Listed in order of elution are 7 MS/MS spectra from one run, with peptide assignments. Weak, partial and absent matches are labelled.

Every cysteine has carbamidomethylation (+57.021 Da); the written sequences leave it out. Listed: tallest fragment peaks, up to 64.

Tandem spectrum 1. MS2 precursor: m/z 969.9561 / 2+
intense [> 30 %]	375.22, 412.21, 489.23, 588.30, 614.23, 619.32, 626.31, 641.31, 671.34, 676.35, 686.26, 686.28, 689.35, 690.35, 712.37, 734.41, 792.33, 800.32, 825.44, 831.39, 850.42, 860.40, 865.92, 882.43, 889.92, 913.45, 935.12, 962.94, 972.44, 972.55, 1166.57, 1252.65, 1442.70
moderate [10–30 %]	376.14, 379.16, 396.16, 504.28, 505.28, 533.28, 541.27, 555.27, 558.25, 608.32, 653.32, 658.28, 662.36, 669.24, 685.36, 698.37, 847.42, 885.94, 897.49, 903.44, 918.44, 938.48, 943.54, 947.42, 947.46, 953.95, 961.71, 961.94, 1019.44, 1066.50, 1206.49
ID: YNSGTYNNQYM(+15.99)VLDLK (90%)
Fragment ions: 375.22 (y3+) | 734.41 (y6+) | 897.49 (y7+) | 831.39 (y14++) | 686.28 (b6+) | 800.32 (b7+) | 658.28 (a6+)

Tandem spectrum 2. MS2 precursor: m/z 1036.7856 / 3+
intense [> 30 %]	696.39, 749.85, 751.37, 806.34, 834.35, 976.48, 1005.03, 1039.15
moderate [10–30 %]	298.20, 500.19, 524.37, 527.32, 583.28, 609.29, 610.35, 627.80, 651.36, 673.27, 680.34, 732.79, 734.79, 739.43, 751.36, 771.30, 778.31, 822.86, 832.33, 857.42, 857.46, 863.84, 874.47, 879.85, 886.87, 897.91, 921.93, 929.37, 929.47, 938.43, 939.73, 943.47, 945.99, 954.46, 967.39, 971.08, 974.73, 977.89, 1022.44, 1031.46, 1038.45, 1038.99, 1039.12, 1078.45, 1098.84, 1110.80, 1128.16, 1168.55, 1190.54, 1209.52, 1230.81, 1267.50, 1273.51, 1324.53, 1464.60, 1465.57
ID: VVVPATEEEAEVDEFPTDGEMSAQEEDR (60%)
Fragment ions: 834.35 (y7+) | 1464.60 (y13+) | 732.79 (y13++) | 806.34 (y14++) | 977.89 (y17++) | 298.20 (b3+) | 696.39 (b7+) | 954.46 (b9+)

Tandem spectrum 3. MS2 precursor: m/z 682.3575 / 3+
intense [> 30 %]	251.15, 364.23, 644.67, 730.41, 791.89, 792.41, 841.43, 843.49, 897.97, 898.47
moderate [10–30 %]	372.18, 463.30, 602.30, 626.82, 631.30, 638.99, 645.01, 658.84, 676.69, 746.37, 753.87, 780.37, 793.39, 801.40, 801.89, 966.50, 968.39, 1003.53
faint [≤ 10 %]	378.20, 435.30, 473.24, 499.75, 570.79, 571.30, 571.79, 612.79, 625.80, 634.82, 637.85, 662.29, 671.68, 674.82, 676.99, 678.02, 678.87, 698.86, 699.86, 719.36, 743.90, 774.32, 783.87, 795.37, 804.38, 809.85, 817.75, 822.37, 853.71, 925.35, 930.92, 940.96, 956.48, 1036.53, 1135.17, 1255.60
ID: LHLVWQQHCIIEEIAR (99%)
Fragment ions: 730.41 (y6+) | 843.49 (y7+) | 1003.53 (y8+) | 570.79 (y9++) | 634.82 (y10++) | 698.86 (y11++) | 791.89 (y12++) | 841.43 (y13++) | 897.97 (y14++) | 966.50 (y15++) | 644.67 (y15+++) | 251.15 (b2+) | 364.23 (b3+) | 463.30 (b4+) | 676.69 (parent-NH3+++) | 372.18 (int. IEE) | 898.47 (y14++ M+1)

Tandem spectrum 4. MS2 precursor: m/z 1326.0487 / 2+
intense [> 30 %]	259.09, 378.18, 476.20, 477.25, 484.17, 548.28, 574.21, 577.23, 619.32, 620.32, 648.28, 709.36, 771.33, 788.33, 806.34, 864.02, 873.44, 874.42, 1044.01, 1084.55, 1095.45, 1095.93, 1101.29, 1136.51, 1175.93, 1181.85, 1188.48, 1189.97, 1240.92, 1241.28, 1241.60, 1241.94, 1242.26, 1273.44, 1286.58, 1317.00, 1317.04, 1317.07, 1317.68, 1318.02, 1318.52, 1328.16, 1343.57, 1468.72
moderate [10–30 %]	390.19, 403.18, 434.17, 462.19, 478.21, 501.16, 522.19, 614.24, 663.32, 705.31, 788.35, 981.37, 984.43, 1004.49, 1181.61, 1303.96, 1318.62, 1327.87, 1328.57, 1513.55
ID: FQGEWGTICDDGWDSYDAAVACK (90%)
Fragment ions: 378.18 (y3+) | 477.25 (y4+) | 548.28 (y5+) | 619.32 (y6+) | 984.43 (y9+) | 1095.45 (y19++) | 1188.48 (y21++) | 462.19 (b4+) | 648.28 (b5+) | 705.31 (b6+) | 806.34 (b7+) | 788.33 (b7-H2O+) | 1317.04 (parent-H2O++)

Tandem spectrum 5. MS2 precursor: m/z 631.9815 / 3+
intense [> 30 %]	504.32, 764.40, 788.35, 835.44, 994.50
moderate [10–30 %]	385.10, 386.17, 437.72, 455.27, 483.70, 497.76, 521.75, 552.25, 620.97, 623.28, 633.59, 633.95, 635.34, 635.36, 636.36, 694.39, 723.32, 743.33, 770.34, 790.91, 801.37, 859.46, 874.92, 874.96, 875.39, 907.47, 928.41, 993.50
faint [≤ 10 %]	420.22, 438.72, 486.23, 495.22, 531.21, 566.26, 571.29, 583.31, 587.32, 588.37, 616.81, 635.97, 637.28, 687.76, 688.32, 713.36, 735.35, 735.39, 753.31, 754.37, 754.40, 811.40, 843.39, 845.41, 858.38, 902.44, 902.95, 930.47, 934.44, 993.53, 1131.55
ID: EKNPDGFLSAAEMPLFK (90%)
Fragment ions: 504.32 (y4+) | 635.36 (y5+) | 764.40 (y6+) | 835.44 (y7+) | 993.50 (y9+) | 713.36 (y13++) | 788.35 (b7+) | 566.26 (b5-H2O+) | 623.28 (b6-H2O+) | 770.34 (b7-H2O+) | 386.17 (b7-NH3++) | 486.23 (b9-NH3++)

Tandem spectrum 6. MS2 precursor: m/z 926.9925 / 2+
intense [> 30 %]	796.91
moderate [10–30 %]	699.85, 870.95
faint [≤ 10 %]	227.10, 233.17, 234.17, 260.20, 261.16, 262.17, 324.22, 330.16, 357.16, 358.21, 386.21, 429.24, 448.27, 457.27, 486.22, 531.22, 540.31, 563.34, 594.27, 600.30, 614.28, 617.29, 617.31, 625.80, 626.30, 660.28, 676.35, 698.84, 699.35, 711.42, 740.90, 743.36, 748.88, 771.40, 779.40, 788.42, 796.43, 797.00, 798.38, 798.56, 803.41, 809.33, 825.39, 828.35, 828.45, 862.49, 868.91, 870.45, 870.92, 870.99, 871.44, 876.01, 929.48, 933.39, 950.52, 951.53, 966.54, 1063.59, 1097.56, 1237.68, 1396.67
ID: IFPVCSSLSDSVITSLK (99%)
Fragment ions: 260.20 (y2+) | 448.27 (y4+) | 862.49 (y8+) | 1396.67 (y13+) | 698.84 (y13++) | 796.91 (y15++) | 870.45 (y16++) | 261.16 (b2+) | 358.21 (b3+) | 457.27 (b4+) | 617.31 (b5+) | 233.17 (a2+) | 357.16 (int. PVC) | 531.22 (int. PVCSS)

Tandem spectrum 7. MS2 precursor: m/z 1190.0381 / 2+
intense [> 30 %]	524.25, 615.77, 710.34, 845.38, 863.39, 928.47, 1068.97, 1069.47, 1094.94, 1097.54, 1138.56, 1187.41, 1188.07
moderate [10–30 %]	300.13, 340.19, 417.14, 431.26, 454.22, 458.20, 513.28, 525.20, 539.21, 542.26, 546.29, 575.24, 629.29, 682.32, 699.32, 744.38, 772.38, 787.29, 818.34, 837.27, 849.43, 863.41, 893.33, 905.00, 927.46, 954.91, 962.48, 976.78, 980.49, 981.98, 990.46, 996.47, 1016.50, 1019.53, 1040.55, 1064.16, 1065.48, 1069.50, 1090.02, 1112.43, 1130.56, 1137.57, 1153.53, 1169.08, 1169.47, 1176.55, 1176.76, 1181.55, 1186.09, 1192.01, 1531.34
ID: ELPMASAYCNDSIFAYEELR (90%)
Fragment ions: 546.29 (y4+) | 927.46 (y7+) | 1040.55 (y8+) | 954.91 (y16++) | 1068.97 (y18++) | 340.19 (b3+) | 542.26 (b5+) | 629.29 (b6+) | 863.39 (b8+) | 524.25 (b5-H2O+) | 682.32 (b7-H2O+) | 845.38 (b8-H2O+) | 458.20 (int. PMASA) | 1069.47 (y18++ M+1)

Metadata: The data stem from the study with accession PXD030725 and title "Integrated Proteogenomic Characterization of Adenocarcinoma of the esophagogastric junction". The sample was prepared from Homo sapiens. Conditions of this sample: material: esophagogastric junction tissue. Digestion: trypsin. Recorded on autoflex.